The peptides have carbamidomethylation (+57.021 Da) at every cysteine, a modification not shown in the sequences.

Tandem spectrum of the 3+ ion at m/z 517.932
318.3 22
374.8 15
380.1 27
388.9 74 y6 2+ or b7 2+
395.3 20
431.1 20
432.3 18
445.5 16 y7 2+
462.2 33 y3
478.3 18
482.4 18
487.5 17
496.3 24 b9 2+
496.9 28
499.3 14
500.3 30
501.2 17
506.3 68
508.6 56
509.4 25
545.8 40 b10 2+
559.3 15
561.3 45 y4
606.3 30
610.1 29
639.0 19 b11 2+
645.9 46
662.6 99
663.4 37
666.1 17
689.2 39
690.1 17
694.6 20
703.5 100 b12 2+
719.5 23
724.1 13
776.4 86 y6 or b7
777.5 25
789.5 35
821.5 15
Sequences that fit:
  SKGNEFLSQVWEK [0.99]
PTMs: none
Chemical formula: C70H106N18O22
Backbone bonds with an ion: 5 of 12
Protein: Peroxisomal membrane protein PEX16 (A0A8W8NBN0)
Order not fixed by the main ion series: S1-F6, L7-Q9

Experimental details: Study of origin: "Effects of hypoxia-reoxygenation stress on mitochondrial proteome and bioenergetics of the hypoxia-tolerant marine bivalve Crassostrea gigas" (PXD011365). Sample source (organism): Magallana gigas. Proteins were cut into peptides with trypsin. Expect fragment mass errors of up to 0.5 m/z.